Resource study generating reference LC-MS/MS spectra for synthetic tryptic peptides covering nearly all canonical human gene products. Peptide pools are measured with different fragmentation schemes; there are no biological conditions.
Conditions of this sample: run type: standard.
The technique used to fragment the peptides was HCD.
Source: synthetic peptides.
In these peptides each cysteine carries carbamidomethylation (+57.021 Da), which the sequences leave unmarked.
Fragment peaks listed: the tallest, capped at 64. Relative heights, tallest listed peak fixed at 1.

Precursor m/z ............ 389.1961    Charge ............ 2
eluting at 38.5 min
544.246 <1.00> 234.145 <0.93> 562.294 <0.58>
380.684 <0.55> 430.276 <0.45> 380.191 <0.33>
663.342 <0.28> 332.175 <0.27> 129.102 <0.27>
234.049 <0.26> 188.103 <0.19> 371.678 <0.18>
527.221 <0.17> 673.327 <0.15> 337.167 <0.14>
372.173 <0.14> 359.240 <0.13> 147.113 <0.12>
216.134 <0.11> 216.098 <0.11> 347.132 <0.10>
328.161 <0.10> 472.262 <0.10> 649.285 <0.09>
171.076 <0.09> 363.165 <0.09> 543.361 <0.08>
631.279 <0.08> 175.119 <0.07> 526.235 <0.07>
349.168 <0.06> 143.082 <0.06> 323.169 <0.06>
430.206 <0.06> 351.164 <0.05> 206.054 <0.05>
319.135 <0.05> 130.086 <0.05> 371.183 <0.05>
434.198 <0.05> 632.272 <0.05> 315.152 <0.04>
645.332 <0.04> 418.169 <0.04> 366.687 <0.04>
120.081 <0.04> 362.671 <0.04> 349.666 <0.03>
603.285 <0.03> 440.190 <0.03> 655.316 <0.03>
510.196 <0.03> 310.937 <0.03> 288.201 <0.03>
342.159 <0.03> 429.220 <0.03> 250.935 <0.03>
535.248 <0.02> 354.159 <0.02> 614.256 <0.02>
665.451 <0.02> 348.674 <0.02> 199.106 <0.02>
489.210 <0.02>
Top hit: NTGRDSK - 95%
Mods: none
Theoretical neutral mass: 776.3777 Da
Precursor error: -0.0 ppm
Cleavages seen: 5 of 6
Measured neutral mass: 776.378 Da
Labelled peaks: 129.102 = y1-H2O+ | 130.086 = y1-NH3+ | 147.113 = y1+ | 188.103 = a2+ | 216.098 = b2+ | 216.134 = y2-H2O+ | 234.145 = y2+ | 323.169 = y6-H2O++ | 332.175 = y6++ | 349.168 = y3+ | 380.191 = p-H2O++ | 380.684 = p-NH3++ | 429.220 = b4+ | 430.206 = internal-TGRD | 526.235 = b5-H2O+ | 527.221 = b5-NH3+ | 544.246 = b5+ | 562.294 = y5+ | 603.285 = a6+ | 614.256 = b6-NH3+ | 631.279 = b6+ | 645.332 = y6-H2O+ | 663.342 = y6+